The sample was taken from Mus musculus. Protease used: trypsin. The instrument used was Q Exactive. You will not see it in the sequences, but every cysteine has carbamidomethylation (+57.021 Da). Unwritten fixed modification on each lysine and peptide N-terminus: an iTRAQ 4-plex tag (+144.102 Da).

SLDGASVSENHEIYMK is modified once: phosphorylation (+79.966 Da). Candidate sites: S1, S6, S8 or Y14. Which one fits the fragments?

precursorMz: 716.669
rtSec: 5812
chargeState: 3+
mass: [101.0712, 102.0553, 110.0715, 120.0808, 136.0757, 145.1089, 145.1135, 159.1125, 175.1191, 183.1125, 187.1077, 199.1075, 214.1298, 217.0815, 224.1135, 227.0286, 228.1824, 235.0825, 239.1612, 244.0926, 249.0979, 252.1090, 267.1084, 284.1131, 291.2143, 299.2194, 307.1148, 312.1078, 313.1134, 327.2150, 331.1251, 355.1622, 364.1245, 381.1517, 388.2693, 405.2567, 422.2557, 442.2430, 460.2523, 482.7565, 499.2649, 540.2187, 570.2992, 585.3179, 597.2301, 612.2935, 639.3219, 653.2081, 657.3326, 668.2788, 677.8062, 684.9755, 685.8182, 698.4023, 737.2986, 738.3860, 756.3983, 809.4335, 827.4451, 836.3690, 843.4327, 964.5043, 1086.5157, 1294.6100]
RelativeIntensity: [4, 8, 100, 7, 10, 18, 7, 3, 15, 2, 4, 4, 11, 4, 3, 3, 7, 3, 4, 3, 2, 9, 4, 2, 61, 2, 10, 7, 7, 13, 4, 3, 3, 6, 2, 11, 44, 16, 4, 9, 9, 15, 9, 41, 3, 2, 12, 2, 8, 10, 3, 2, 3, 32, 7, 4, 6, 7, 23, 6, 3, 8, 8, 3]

The peptide is S[+79.9663]LDGASVSENHEIYMK, with the modification on S1. The assignment to S1 agrees with b1 at 312.1078, b3 at 540.2187 and b5 at 668.2788, while the assignment to S6 does not. b1 at 312.1078, b3 at 540.2187 and b5 at 668.2788 can be explained by S1 but not by S8. What is seen for y3 at 585.3179, y4 at 698.4023 and y5 at 827.4451 fits S1 and does not fit Y14.

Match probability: 0.99
Identified fragments:
y1 291.2143
y2 422.2557
y3 585.3179
y4 698.4023
y5 827.4451
y6 964.5043
y6^2 482.7565
y9 1294.6100
b1 312.1078
b3 540.2187
b5 668.2788
y5-H2O 809.4335
b2-H3PO4 327.2150
b3-H3PO4 442.2430
b4-H3PO4 499.2649
b5-H3PO4 570.2992
b6-H3PO4 657.3326
b6-H2O 737.2986
b7-H3PO4 756.3983
b7-H2O 836.3690
b8-H3PO4 843.4327
b10-H3PO4 1086.5157
b11-H3PO4^2 612.2935
a1 284.1131
internal SV-CO 159.1125
internal SV 187.1077
internal SE 217.0815
internal NH-CO 224.1135
internal EN 244.0926
internal HE-H2O 249.0979
internal NH 252.1090
internal HE 267.1084
internal SEN-H2O 313.1134
internal SEN 331.1251
internal ENH 381.1517
immonium E 102.0553
immonium H 110.0715
immonium Y 136.0757
intact tag 145.1089